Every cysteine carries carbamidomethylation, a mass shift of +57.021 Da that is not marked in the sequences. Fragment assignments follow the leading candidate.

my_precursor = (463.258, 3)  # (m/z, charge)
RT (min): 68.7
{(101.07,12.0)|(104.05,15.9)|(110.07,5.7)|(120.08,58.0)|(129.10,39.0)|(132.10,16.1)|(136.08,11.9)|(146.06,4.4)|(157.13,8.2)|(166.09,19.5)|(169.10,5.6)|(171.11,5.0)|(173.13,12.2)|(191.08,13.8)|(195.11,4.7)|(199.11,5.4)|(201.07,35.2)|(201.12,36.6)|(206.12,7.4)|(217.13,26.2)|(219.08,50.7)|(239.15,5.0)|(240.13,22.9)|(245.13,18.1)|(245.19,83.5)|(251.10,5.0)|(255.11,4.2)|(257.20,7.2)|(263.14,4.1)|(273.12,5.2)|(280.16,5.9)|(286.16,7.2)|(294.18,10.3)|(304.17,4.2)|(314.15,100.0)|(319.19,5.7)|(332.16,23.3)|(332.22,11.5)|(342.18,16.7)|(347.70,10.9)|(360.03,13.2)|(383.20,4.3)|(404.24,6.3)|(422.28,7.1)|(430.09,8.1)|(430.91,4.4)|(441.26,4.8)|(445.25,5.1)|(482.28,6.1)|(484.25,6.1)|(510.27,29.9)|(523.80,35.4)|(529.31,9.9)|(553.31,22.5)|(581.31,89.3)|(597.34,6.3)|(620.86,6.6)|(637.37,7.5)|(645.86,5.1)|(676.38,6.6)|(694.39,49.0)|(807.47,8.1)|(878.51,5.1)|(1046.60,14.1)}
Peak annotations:
| m/z | ion |
|---|---|
| 166.09 | y1 +F |
| 294.18 | y2 +K |
| 422.28 | y3 +K |
| 637.37 | y5 +SQ |
| 319.19 | y5^2+ |
| 347.70 | y6^2+ +G |
| 807.47 | y7 +I |
| 404.24 | y7^2+ |
| 878.51 | y8 +A |
| 1046.60 | y10 +PA |
| 523.80 | y10^2+ |
| 597.34 | y11^2+ +F |
| 645.86 | y12^2+ +P |
| 430.91 | y12^3+ |
| 195.11 | b2 +PP |
| 342.18 | b3 +F |
| 510.27 | b5 +PA |
| 581.31 | b6 +A |
| 694.39 | b7 +I |
| 676.38 | b7-H2O |
| 482.28 | a5 |
| 553.31 | a6 |
| 240.13 | internal PAA |
| 255.11 | internal GSQ-H2O |
| 273.12 | internal GSQ |
| 484.25 | internal PFPAA |
| 101.07 | imm. Q |
| 120.08 | imm. F |
ID: PPFPAAIGSQKKF
Probability correct: 90%
Elemental formula: C67H102N16O16
Monoisotopic mass: 1386.7660 Da
Matched intensity: 43%
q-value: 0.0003
From protein: PH and SEC7 domain-containing protein 3 (PSD3, Q9NYI0)
Residues: 903-915
Peptide ends: one end was not made by the enzyme

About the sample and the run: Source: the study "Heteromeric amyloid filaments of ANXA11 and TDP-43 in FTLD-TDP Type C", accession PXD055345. The sample was sourced from Homo sapiens. Sarkosyl-insoluble filaments, HFIP disassembly, urea, reduction/alkylation, chymotrypsin digestion, STAGE-tip fractionation (5-60% MeCN), nanoLC C18, Q Exactive Plus, DDA top15. The sample: material: prefrontal cortex, sarkosyl-insoluble filament extract; clinical group: FTLD-TDP type C; extract: sarkosyl-insoluble, chymotrypsin digest; fraction: 2. The digesting enzyme was chymotrypsin. Mass spectrometer Q Exactive Plus, fragmentation HCD.